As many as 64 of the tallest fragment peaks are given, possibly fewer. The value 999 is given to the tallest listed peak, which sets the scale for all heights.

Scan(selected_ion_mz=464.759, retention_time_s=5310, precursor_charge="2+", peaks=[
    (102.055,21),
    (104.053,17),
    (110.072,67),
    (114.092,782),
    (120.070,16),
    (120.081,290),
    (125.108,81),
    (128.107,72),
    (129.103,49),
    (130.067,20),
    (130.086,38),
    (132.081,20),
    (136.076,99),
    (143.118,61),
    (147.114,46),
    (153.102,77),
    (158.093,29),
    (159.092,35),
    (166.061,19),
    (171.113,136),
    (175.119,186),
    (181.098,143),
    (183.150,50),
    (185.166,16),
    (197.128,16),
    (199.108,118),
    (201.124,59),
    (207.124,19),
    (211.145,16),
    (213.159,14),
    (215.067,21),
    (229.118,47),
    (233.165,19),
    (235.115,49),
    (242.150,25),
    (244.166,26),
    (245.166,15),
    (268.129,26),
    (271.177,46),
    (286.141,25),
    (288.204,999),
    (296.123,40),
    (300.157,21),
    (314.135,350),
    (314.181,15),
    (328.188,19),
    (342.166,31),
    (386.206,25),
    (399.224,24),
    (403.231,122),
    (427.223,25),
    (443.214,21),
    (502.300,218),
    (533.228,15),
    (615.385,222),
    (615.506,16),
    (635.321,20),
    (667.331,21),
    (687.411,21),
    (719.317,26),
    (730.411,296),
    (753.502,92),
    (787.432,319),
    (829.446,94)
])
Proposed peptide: [Acetyl]-VGDIVDIR [90%]
Modifications: acetylation on the N-terminus
Calculated monoisotopic mass: 927.5025 Da
Intensity explained: 72%
Species: Bombyx mori
Measured neutral mass: 927.503 Da
Ion assignments:
| m/z | ion |
|---|---|
| 288.204 | y2 |
| 114.092 | a1 |
| 314.135 | b3 |
| 787.432 | y7 |
| 730.411 | y6 |
| 615.385 | y5 |
| 502.300 | y4 |
| 175.119 | y1 |
| 181.098 | b2-H2O |
| 171.113 | a2 |
| 403.231 | y3 |
| 199.108 | b2 |
| 201.124 | int DI-CO |
| 229.118 | int DI |
| 271.177 | y2-NH3 |
| 296.123 | b3-H2O |
| 158.093 | y1-NH3 |
| 286.141 | a3 |
| 386.206 | y3-NH3 |
| 427.223 | b4 |
| 399.224 | a4 |
| 443.214 | int DIVD |
| 328.188 | int DIV |
| 185.166 | int IV-CO |
| 213.159 | int IV |

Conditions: The sample was prepared from Bombyx mori. Proteins were digested with trypsin. The measurements used Orbitrap Exploris 480 as the mass spectrometer and HCD for fragmentation.